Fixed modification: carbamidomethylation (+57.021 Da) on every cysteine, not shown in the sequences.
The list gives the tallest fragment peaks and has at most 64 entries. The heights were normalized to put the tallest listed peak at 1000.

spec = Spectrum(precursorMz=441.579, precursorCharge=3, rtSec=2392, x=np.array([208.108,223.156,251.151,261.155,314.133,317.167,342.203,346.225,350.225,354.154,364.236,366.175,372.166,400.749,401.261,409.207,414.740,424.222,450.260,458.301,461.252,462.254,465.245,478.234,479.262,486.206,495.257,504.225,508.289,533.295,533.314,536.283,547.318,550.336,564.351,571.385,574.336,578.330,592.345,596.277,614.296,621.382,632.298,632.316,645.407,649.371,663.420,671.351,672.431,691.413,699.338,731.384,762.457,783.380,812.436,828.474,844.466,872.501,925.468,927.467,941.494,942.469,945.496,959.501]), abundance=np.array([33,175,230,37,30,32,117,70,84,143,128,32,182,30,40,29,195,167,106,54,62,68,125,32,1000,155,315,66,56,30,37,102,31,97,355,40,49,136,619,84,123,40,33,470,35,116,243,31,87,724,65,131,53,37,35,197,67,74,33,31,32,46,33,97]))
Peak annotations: 261.155 y2 +NK | 424.222 y3 +Y | 495.257 y4 +A | 632.316 y5 +H | 731.384 y6 +V | 844.466 y7 +L | 959.501 y8 +D | 251.151 b2 +HL | 364.236 b3 +I | 479.262 b4 +D | 592.345 b5 +L | 691.413 b6 +V | 828.474 b7 +H | 414.740 b7++ | 450.260 b8++ +A | 478.234 y4-NH3 | 941.494 y8-H2O | 942.469 y8-NH3 | 346.225 b3-H2O | 461.252 b4-H2O | 574.336 b5-H2O | 223.156 a2 | 564.351 a5 | 663.420 a6 | 342.203 internal LID | 372.166 internal HAY | 465.245 internal DLVH
Possible sequences: {"HLIDLVHAYNK": "firm, 99%"}
Modified residues: none
Molecular formula: C61H95N17O16
Calculated mass: 1321.7143 Da
Intensity explained: 73%
Backbone bonds with an ion: 8 of 10
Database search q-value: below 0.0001
Neutral mass: 1321.715 Da
Stretches of unproven order: H1-L2, N10-K11

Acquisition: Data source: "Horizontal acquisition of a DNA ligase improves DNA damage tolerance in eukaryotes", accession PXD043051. Sample organism: Adineta vaga. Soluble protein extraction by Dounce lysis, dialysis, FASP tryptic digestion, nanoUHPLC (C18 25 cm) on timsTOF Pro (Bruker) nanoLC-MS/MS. The sample: material: whole animal soluble protein extract. Peptides were generated by digestion with trypsin. MS used: timsTOF Pro.